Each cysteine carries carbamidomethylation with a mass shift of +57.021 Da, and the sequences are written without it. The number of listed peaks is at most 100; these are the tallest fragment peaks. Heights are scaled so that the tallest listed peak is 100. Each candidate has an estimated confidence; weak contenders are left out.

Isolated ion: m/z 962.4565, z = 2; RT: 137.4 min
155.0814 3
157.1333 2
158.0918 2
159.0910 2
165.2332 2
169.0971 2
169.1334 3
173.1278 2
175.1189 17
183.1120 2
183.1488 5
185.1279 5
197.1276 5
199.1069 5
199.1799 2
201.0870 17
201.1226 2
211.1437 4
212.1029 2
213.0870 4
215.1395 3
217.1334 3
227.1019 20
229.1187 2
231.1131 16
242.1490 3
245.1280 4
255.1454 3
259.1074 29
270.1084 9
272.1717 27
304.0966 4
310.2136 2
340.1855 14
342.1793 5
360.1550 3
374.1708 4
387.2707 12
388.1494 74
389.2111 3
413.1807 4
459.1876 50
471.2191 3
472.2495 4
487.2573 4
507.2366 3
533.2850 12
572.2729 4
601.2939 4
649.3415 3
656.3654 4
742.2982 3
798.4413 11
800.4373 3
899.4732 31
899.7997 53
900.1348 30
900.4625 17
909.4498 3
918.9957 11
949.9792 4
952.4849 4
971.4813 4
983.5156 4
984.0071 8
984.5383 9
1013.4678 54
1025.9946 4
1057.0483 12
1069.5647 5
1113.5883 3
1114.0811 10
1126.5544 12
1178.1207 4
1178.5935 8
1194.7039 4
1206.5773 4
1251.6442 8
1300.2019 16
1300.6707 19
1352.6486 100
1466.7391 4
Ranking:
  [Gln->pyro-Glu]-QFEALPELPWEEAEPR: 99%
Modifications: cyclisation to pyroglutamate on the N-terminus
Chemical formula: C89H126N20O28
Mass error: -3.4 ppm
Intensity explained: 54%
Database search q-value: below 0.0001
Source protein: Glycosyl transferase family 2 (SPO1016, Q5LUN7)
Residues: 273-288
Order not fixed by the main ion series: Q1-F2, P6-E7, P9-E11, A13-E14
Annotation:
  1352.6486 y11
  388.1494 b3
  1013.4678 y8
  459.1876 b4
  259.1074 b2
  272.1717 y2
  227.1019 int. PE
  201.0870 int. EA
  175.1189 y1
  231.1131 a2
  340.1855 int. LPE
  1126.5544 y9
  185.1279 int. AL
  183.1488 int. LP-CO
  199.1069 int. PE-CO
  601.2939 y5
  211.1437 int. LP
  572.2729 b5
  413.1807 int. PWE
  472.2495 y4
  360.1550 a3
  507.2366 y8++
  255.1454 y2-NH3
  159.0910 W immonium
  158.0918 y1-NH3
  157.1333 int. AL-CO

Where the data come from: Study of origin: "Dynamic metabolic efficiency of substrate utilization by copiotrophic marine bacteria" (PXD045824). The study covers Alteromonas macleodii and Ruegeria pomeroyi DSS-3. Experimental condition: strain: DSS-3; material: cells; medium: acetate. Proteins were proteolysed with trypsin. The instrument in this experiment was Orbitrap Fusion.